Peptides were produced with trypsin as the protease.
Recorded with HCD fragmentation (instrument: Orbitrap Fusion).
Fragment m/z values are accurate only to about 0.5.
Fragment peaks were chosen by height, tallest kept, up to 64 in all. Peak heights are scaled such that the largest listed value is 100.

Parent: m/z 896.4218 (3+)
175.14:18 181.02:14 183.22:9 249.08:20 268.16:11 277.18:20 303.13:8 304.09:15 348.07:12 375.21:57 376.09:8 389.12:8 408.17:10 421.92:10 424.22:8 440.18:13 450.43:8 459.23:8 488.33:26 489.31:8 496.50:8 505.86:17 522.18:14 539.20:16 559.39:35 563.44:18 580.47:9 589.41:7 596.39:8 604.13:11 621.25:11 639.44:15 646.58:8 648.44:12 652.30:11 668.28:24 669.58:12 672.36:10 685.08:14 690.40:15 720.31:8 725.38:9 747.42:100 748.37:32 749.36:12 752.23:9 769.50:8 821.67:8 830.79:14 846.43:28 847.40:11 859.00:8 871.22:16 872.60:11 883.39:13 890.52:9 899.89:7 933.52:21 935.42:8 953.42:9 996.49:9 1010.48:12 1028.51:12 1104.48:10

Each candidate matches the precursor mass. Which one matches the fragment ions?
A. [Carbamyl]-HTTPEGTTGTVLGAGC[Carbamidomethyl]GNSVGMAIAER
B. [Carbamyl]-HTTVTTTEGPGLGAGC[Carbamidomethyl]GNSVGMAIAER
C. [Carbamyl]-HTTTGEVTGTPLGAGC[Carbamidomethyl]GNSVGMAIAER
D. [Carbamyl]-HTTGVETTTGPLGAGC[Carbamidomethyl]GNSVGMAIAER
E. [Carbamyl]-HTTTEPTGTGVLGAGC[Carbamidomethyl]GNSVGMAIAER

Candidate D, [Carbamyl]-HTTGVETTTGPLGAGC[Carbamidomethyl]GNSVGMAIAER. Compare the matched b and y ions: 15 for A, 16 for B, 18 for C, 23 for D and 15 for E.

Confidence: highly likely
Explained peaks: {"747.42": "y7", "375.21": "y3", "559.39": "y5", "748.37": "y7 iso1", "846.43": "y8", "488.33": "y4", "668.28": "b6", "933.52": "y9", "563.44": "b11^2", "175.14": "y1", "539.20": "b5", "304.09": "y2", "639.44": "b13-H2O^2", "690.40": "y6", "181.02": "b1", "440.18": "b4", "1010.48": "y21^2 or b10-H2O", "1028.51": "b10", "648.44": "b13^2", "847.40": "y8 iso1", "1104.48": "y11", "672.36": "y6-H2O", "890.52": "parent-H2O^3", "725.38": "y15^2", "953.42": "b9-H2O", "859.00": "y18^2", "489.31": "y4 iso1", "376.09": "y3 iso1", "769.50": "b7"}